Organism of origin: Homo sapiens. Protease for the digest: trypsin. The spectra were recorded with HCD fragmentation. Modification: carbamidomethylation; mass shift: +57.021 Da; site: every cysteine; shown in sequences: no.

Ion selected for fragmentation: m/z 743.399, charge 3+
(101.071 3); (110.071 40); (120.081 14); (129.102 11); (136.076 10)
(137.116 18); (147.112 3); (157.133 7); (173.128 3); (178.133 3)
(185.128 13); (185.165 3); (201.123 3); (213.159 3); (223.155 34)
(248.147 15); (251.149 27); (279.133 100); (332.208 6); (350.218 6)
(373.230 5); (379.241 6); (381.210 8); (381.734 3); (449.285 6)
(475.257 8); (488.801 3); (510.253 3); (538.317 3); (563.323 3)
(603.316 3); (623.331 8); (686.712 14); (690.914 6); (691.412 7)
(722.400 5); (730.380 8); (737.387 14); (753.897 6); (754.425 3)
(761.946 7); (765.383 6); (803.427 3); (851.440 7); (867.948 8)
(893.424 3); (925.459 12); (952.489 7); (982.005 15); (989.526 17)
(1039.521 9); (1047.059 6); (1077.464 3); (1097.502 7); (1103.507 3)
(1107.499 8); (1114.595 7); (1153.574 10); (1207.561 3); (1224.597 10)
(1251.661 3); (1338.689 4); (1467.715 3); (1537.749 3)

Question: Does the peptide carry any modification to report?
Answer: Nope.

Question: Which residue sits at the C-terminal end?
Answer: The residue is lysine (K).

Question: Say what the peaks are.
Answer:
m/z 147.112: y1
m/z 381.210: y3
m/z 510.253: y4
m/z 623.331: y5
m/z 722.400: y6
m/z 851.440: y7
m/z 952.489: y8
m/z 1039.521: y9
m/z 1153.574: y10
m/z 1224.597: y11
m/z 1537.749: y14
m/z 989.526: y18²⁺
m/z 251.149: b2
m/z 350.218: b3
m/z 449.285: b4
m/z 563.323: b5
m/z 691.412: b6
m/z 381.734: b7²⁺
m/z 538.317: b10²⁺
m/z 753.897: b14²⁺
m/z 803.427: b15²⁺
m/z 129.102: y1-H2O
m/z 1207.561: y11-NH3
m/z 332.208: b3-H2O
m/z 223.155: a2
m/z 737.387: precursor-H2O³⁺
m/z 1114.595: precursor²⁺
m/z 157.133: LA-CO internal
m/z 185.128: LA internal
m/z 185.165: IV-CO internal
m/z 213.159: IV internal
m/z 110.071: H immonium
m/z 120.081: F immonium

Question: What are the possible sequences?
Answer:
  HIVVNKAELANSTEVLESFK	99%

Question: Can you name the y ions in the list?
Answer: y1, y3, y4, y5, y6, y7, y8, y9, y10, y11, y14 and y18.

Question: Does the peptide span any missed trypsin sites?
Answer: Yes, 1; the enzyme did not cut after K6.

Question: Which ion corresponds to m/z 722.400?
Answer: The peak at m/z 722.400 comes from y6, that is, the last 6 residues (VLESFK), charge 1+.

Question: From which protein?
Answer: Integrator complex subunit 10 (INTS10, Q9NVR2), residues 395 to 414.